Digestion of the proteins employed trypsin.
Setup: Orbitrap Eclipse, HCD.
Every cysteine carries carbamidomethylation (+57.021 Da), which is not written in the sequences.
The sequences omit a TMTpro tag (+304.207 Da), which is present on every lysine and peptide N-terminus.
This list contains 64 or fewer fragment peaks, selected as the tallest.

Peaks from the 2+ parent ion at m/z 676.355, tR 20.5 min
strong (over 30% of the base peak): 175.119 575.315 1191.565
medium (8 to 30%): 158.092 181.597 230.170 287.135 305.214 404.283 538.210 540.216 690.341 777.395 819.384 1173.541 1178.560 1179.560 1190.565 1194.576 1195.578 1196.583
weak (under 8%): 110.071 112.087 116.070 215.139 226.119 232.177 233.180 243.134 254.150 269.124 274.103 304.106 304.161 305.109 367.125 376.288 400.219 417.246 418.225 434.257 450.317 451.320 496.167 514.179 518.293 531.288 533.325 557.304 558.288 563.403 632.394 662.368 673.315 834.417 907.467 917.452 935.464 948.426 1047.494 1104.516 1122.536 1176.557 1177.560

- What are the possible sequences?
  #1 VEEDGTLER, very high, 99%

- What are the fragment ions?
  imm. R-NH3 (112.087); y1-NH3 (158.092); y1 (175.119); TL internal (215.139); LE internal (243.134); DGT internal (274.103); y2-NH3 (287.135); y2 (304.161); intact tag (305.214); a1 (376.288); y3-NH3 (400.219); b1 (404.283); y3 (417.246); y4 (518.293); b2 (533.325); y5-H2O (557.304); y5-NH3 (558.288); y5 (575.315); b3 (662.368); y6-NH3 (673.315); y6 (690.341); b4 (777.395); y7 (819.384); b5 (834.417); a6 (907.467); b6-H2O (917.452); b6 (935.464); y8 (948.426)

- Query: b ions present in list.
  b1, b2, b3, b4, b5 and b6.

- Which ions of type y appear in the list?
  y1, y2, y3, y4, y5, y6, y7 and y8.